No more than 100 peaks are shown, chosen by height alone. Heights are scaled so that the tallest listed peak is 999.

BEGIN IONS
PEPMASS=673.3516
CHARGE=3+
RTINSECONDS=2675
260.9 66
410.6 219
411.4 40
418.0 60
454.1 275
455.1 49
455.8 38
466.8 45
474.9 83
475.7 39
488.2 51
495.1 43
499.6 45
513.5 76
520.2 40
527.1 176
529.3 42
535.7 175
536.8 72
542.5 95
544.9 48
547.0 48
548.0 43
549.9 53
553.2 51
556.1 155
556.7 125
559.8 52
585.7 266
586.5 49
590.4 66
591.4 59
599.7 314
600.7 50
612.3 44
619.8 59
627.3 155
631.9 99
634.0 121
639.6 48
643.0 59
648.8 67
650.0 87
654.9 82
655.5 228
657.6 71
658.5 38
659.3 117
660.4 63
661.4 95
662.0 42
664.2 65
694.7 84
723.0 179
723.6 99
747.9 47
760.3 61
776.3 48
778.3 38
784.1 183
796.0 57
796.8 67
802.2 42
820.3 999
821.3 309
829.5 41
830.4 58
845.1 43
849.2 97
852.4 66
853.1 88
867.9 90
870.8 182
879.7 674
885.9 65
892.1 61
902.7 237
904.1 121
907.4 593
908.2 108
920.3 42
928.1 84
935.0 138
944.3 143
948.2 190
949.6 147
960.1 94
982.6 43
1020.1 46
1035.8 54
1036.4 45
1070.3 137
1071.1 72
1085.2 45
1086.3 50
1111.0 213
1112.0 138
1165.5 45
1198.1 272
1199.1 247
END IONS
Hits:
* MEAEKVFIYSPFSQLTK (near certain)
Chemical formula: C94H144N20O27S
Error: +4.9 ppm
Share of listed intensity explained: 42%
Backbone bonds with an ion: 7 of 16
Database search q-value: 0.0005
Source protein: Single-stranded-DNA-specific exonuclease RecJ (C8U37_10923, A0A2T5IKB7)
Observed mass: 2017.033 Da
What each peak is: 723.0 [y6], 820.3 [y7], 410.6 [y7^2], 907.4 [y8], 454.1 [y8^2], 1070.3 [y9], 535.7 [y9^2], 879.7 [y15^2], 944.3 [y16^2], 260.9 [b2], 948.2 [b8], 474.9 [b8^2], 556.1 [b9^2], 599.7 [b10^2], 885.9 [b15^2], 935.0 [y16-18^2], 821.3 [y7 13C], 908.2 [y8 13C], 1071.1 [y9 13C]

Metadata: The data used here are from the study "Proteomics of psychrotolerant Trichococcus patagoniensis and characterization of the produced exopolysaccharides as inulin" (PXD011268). The analysed material came from Trichococcus patagoniensis. Experimental condition: strain: DSM 18806T; material: cells; treatment: growth at 30 °C; extract: French press lysate, in-gel tryptic digest; fraction: gel slice a. Enzyme used for proteolysis: trypsin. MS/MS on LTQ Orbitrap, fragmentation by CID. Fragment m/z values are accurate only to about 0.5.